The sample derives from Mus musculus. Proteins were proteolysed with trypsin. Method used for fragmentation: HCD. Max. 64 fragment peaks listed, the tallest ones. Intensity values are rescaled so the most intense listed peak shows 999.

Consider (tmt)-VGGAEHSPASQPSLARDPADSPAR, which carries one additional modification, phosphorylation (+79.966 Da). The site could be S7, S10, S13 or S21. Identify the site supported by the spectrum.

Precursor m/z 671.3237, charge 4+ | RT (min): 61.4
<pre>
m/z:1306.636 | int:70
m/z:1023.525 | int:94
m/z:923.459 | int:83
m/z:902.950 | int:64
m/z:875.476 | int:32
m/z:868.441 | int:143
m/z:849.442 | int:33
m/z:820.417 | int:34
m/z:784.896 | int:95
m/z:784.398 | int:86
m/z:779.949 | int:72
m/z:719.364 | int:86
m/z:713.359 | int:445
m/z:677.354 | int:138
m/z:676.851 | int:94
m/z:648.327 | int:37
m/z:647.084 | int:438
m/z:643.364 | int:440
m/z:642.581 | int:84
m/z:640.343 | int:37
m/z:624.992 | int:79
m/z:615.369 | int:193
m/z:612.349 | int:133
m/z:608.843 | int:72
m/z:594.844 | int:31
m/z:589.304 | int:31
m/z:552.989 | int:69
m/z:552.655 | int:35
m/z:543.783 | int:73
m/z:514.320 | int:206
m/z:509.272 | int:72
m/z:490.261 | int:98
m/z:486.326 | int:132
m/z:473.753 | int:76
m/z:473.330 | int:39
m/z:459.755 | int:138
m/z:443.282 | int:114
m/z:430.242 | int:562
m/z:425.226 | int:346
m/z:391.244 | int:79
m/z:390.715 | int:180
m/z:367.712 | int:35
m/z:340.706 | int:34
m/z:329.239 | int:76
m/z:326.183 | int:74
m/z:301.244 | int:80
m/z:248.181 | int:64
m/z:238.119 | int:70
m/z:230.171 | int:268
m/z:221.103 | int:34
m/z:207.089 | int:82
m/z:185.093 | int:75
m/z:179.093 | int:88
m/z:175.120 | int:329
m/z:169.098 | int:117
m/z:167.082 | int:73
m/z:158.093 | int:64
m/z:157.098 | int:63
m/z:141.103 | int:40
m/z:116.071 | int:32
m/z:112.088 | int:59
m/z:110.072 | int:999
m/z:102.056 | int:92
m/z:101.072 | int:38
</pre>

y15++ at 784.398 and y17++ at 868.441 can be explained by S7 but not by S10. Judged by y13++ at 676.851, y15++ at 784.398 and y17++ at 868.441, the fit is to S7 and not to S13. Placement on S7 fits y4 at 430.242, y7 at 713.359 and y17++ at 868.441; placement on S21 does not. Localized to S7: (tmt)-VGGAEHS(ph)PASQPSLARDPADSPAR.

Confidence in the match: good, 90%
Fragment matches: immonium Q (101.072); immonium E (102.056); immonium H (110.072); immonium R-NH3 (112.088); int PA-CO (141.103); int PS-CO (157.098); y1-NH3 (158.093); int PS-H2O (167.082); int PA (169.098); y1 (175.120); int PS (185.093); cleaved tag (230.171); a1 (301.244); y3-NH3 (326.183); b1 (329.239); b6++ (390.715); b7-H3PO4++ (425.226); y4 (430.242); b3 (443.282); b8-H3PO4++ (473.753); a4 (486.326); b9-H3PO4++ (509.272); b4 (514.320); a5 (615.369); int PSLARD (640.343); b5 (643.364); y13++ (676.851); y13++ isotope (677.354); y7 (713.359); y15++ (784.398); y15++ isotope (784.896); b7-H3PO4 (849.442); y17++ (868.441); y18-H3PO4++ (902.950)